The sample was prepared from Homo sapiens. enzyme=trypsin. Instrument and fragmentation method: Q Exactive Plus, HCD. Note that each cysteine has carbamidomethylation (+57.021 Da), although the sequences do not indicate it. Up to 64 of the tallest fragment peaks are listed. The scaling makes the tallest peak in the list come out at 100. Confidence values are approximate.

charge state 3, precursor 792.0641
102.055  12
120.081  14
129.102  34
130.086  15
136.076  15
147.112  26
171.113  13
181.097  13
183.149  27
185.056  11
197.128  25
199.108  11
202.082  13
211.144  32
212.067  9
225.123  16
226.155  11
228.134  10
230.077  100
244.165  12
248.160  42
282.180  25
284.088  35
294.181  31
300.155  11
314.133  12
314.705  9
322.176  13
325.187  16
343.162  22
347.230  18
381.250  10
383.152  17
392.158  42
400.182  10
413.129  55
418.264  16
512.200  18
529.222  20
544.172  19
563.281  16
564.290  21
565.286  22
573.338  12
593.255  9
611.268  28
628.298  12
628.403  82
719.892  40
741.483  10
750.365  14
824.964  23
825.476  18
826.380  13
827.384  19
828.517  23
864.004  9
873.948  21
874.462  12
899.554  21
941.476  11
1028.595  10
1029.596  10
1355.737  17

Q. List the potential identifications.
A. DNLGEVPLT[Phospho]PTEEASLPLAVTK, 0.95

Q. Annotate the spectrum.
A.
102.055  imm E
129.102  y1-H2O
130.086  y1-NH3
147.112  y1
171.113  int LG
181.097  int PT-H2O
183.149  int PL-CO
197.128  int VP
199.108  int PT
202.082  a2
211.144  int PL
212.067  b2-H2O
228.134  int NL
230.077  b2
248.160  y2
282.180  int PLA
300.155  int LGE
314.705  y6++
343.162  b3
347.230  y3
381.250  int PLAV
383.152  b4-NH3
392.158  int PLT[Phospho]
400.182  b4
418.264  y4
512.200  b5-NH3
529.222  b5
611.268  b6-NH3
628.298  b6
628.403  y6
719.892  y14-H3PO4++
741.483  y7
824.964  y16-H3PO4++
828.517  y8
873.948  y16++
899.554  y9
1028.595  y10
1029.596  y10 isotope
1355.737  y13

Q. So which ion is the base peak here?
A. m/z 230.077 represents b2, namely the first 2 residues (DN), charge 1+.

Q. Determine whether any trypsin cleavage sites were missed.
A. No.